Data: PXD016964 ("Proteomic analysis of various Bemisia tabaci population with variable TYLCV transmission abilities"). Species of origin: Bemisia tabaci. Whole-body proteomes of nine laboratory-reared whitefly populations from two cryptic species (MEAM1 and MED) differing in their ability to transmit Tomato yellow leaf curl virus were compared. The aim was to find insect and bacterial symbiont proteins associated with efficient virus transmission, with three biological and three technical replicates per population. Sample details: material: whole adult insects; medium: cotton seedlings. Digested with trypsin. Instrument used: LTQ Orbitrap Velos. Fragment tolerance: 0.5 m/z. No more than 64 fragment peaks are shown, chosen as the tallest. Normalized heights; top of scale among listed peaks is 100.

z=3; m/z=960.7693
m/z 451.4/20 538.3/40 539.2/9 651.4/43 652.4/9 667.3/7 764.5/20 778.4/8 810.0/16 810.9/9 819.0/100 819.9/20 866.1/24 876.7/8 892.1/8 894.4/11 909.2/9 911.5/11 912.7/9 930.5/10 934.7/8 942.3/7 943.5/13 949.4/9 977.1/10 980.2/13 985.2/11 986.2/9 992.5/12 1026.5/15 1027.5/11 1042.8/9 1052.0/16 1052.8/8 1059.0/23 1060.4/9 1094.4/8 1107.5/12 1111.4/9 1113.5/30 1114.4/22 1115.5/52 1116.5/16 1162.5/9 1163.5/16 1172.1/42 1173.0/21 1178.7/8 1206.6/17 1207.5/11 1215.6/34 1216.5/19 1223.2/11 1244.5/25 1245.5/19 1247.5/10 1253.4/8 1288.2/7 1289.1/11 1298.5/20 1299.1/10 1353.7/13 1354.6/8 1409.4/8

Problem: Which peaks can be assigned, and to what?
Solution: {"y3 +YLR": 451.4, "y4 +S": 538.3, "y5 +I": 651.4, "y6 +I": 764.5, "y7 +F": 911.5, "y8 +D": 1026.5, "y9 +S": 1113.5, "y10 +M": 1244.5, "y18++": 1052.0, "b7": 778.4, "b8 +M": 909.2, "b9 +A": 980.2, "b10 +N": 1094.4, "b13 +EGE": 1409.4, "b15++ +NL": 819.0, "b18++ +MSD": 985.2, "b19++ +F": 1059.0, "b20++ +I": 1115.5, "b21++ +I": 1172.1, "b22++ +S": 1215.6, "b24++ +YL": 1353.7, "b15-H2O++": 810.0, "b23-H2O++": 1288.2, "y15++ or y7-NH3": 894.4, "b22-H2O++ or b11-NH3": 1206.6, "y4 M+1": 539.2, "y5 M+1": 652.4, "y8 M+1": 1027.5, "y9 M+1": 1114.4, "y10 M+1": 1245.5}

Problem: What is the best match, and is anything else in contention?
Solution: FGQDNSEMANEGENLMSDFIISYLR, confident, 99%

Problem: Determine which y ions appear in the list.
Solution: y3, y4, y5, y6, y7, y8, y9, y10 and y18.